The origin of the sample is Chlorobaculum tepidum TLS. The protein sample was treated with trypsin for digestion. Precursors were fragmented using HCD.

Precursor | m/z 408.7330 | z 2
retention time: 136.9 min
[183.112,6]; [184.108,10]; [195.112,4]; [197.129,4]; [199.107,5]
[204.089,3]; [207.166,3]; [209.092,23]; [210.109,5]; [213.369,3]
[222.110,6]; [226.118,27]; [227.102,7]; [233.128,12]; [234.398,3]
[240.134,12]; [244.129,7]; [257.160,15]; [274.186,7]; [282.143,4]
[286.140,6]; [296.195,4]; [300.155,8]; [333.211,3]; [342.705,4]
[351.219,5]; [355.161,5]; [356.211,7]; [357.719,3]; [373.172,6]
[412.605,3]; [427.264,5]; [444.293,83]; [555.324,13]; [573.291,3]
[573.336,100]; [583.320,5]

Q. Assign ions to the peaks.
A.
226.118,b(2)-H2O
227.102,b(2)-NH3
244.129,b(2)
257.160,y(2)-NH3
274.186,y(2)
282.143,internal EGI-H2O
300.155,internal EGI
342.705,y(6)-NH3++
351.219,y(6)++
355.161,b(3)-H2O
373.172,b(3)
427.264,y(4)-NH3
444.293,y(4)
555.324,y(5)-H2O
573.336,y(5)

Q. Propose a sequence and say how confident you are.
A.
* DKEGIVR, 0.95